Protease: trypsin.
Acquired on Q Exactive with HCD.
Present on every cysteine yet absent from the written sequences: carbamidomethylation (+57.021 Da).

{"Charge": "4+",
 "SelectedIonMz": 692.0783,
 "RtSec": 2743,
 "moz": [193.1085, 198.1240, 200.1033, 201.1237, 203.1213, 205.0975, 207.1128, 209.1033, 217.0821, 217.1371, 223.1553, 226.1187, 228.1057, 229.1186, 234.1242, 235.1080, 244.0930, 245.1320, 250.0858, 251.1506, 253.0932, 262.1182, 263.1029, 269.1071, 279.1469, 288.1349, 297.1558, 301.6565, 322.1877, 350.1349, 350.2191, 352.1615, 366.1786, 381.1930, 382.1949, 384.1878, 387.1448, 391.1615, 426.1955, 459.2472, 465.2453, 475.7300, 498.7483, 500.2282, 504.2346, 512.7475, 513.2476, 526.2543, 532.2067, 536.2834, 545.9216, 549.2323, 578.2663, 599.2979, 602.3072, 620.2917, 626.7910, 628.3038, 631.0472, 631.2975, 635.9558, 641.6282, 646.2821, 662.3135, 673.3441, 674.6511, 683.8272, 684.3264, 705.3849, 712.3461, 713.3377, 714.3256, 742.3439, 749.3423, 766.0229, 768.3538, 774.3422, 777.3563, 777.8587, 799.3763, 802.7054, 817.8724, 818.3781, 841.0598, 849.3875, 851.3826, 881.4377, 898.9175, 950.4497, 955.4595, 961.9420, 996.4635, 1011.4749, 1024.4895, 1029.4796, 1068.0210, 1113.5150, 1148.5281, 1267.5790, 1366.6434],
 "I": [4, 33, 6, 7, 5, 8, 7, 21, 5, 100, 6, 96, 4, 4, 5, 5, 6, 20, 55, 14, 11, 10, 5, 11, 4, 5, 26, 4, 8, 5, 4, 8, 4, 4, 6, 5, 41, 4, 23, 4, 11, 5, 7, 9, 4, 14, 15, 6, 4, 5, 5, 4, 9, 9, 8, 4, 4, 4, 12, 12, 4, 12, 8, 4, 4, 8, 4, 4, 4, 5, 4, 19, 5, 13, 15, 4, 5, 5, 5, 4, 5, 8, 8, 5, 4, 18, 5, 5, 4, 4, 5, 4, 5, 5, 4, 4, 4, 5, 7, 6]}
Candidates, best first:
1) IMPQASFDQLHMVSETVHDVLHAC | confident
Chemical formula: C119H185N33O37S3
Monoisotopic mass: 2764.2771 Da
Mass error: +2.5 ppm
Explained intensity: 50%
Peptide ends: one end was not made by the enzyme
Stretches of unproven order: I1-M2, P3-Q4, F7-L10, S14-E15, A23-C24
Assigned peaks:
| m/z | ion |
|---|---|
| 217.14 | a2 |
| 245.13 | b2 |
| 250.09 | y2 |
| 297.16 | PQA internal |
| 322.19 | LHA internal |
| 350.13 | SFD internal |
| 350.22 | VLH internal |
| 352.16 | VHD internal |
| 384.19 | PQAS internal |
| 387.14 | y3 |
| 391.16 | FDQ internal |
| 426.20 | y7++ |
| 465.25 | HDVL internal |
| 475.73 | y8++ |
| 500.23 | y4 |
| 526.25 | y9++ |
| 599.30 | y5 |
| 631.05 | y22++++ |
| 631.30 | y22++++ isotope |
| 646.28 | PQASFD internal |
| 683.83 | y12++ |
| 684.33 | y12++ isotope |
| 713.34 | y18+++ |
| 714.33 | y6 |
| 742.34 | y19+++ |
| 749.34 | y13++ |
| 766.02 | y20+++ |
| 817.87 | y14++ |
| 818.38 | y14++ isotope |
| 841.06 | y22+++ |
| 849.39 | b15-NH3++ |
| 851.38 | y7 |
| 950.45 | y8 |
| 1148.53 | y20++ |
| 1267.58 | y11 |
| 1366.64 | y12 |